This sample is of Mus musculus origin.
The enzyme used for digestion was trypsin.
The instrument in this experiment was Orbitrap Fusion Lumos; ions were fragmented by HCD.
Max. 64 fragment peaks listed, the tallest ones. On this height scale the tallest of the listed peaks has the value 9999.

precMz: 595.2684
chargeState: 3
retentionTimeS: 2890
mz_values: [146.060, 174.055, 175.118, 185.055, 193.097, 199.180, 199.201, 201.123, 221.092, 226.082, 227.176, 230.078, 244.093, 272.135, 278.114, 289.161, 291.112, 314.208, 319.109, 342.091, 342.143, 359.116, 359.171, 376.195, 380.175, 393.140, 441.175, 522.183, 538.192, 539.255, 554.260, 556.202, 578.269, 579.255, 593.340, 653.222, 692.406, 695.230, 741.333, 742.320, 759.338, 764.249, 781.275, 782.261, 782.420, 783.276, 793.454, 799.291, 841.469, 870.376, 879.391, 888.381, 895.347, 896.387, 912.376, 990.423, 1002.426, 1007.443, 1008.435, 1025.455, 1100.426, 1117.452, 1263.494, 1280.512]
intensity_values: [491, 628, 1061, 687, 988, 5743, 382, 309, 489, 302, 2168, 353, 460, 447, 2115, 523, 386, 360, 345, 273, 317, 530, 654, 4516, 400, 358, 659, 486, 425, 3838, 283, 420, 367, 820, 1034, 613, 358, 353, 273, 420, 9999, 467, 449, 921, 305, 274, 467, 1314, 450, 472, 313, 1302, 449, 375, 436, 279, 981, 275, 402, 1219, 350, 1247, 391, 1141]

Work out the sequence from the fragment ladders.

Precursor: m/z 595.2684; charge: 3+; neutral mass: 1782.783 Da.

Reading from the C-terminal end, the y series starts at water plus a proton (19.018):
y1 175.118: +156.100 = R
y2 289.161: +114.043 = N
y3 376.195: +87.034 = S
y4 539.255: +163.060 = Y
y6 759.338: +220.083 = maybe G + Y; order not shown
y7 888.381: +129.043 = E
y8 1002.426: +114.045 = N
y9 1117.452: +115.026 = D
y10 1280.512: +163.060 = Y
Gap from the last y ion to MH+: 503.28 = unidentified residues

b ions in order from the N-terminus, measured from a proton (1.007):
b2 227.176: +226.169 = tentatively L/I + L/I
b3 314.208: +87.032 = S
b ion 1025.455: +711.247 = unidentified residues

From b 314.208, y 1280.512 and the neutral mass: 190.08 = W(+3.99)

These singly charged ions give only part of the sequence: <226.169>SW(+3.99)YDNE<220.083>YSNR.

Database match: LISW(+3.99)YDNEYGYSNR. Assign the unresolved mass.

Gap 226.169 -> LI (226.168)
Gap 220.083 -> YG (220.085)
Peptide mass: 1782.785 Da (calculated).

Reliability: 90%
Labelled peaks:
759.338	y6+
199.180	a2+
376.195	y3+
539.255	y4+
227.176	b2+
278.114	internal SW(+3.99)
888.381	y7+
1117.452	y9+
1025.455	b8+
1280.512	y10+
175.118	y1+
193.097	internal YG-CO
1002.426	y8+
579.255	y5-NH3+
441.175	internal SW(+3.99)Y
359.116	internal DNE
289.161	y2+
221.092	internal YG
522.183	internal YDNE
870.376	y7-H2O+
244.093	internal NE
272.135	y2-NH3+
556.202	internal SW(+3.99)YD
742.320	y6-NH3+
1008.435	b8-NH3+
380.175	y6++
1263.494	y10-NH3+
578.269	y5-H2O+
314.208	b3+
393.140	internal YDN
230.078	internal DN
1100.426	y9-NH3+
879.391	b7-NH3+
201.123	internal IS
226.082	internal NE-H2O
554.260	internal ISW(+3.99)Y
1007.443	b8-H2O+
741.333	y6-H2O+